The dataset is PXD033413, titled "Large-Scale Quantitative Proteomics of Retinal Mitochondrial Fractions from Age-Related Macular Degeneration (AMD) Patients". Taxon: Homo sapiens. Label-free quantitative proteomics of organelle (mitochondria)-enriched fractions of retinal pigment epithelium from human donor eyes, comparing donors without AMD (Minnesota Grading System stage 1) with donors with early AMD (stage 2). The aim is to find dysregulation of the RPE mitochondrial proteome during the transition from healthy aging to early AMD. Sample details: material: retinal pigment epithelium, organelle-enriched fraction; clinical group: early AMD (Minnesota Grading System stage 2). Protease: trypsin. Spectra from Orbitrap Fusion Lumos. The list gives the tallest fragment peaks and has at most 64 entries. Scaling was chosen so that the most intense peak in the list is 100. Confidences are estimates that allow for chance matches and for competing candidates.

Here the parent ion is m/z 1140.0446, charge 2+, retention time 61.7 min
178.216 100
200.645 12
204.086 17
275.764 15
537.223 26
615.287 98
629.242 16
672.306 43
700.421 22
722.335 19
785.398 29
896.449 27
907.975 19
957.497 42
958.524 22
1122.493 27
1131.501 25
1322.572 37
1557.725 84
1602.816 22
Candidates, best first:
- TSGFGSGKPSEASEPC(cam)PTELLK [60%]
Labelled peaks: {"700.421": "y6", "957.497": "y8", "1557.725": "y14", "537.223": "b6", "722.335": "b8", "1322.572": "b14"}